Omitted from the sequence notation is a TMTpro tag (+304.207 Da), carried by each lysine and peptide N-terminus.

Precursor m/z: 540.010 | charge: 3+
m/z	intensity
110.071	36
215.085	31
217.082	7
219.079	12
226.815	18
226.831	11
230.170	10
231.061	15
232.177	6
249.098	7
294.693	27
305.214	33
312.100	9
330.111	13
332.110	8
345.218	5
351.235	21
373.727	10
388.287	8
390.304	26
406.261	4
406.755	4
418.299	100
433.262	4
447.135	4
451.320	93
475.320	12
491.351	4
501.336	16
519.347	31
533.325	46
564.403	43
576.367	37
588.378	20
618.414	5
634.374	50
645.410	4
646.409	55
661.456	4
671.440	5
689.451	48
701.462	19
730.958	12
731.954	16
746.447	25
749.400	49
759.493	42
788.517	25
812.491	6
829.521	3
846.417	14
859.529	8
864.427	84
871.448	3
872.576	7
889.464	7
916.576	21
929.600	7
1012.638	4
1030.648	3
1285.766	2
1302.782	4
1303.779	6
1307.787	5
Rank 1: IDILIGTHK
Confidence: very high
Modified residues: only the fixed ones; Theoretical neutral mass: 1617.0111 Da; Matched intensity: 43%; Bonds covered: 8 of 8; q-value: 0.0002
Explained peaks: {"451.320": "y1", "588.378": "y2", "294.693": "y2++", "345.218": "y3++", "746.447": "y4", "373.727": "y4++", "859.529": "y5", "418.299": "b1", "533.325": "b2", "646.409": "b3", "759.493": "b4", "872.576": "b5", "929.600": "b6", "1030.648": "b7", "1012.638": "b7-H2O", "390.304": "a1", "618.414": "a3", "110.071": "Imm-H", "305.214": "cleaved tag"}

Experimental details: Proteolysis was carried out with trypsin. The mass spectrometer was Orbitrap Fusion Lumos.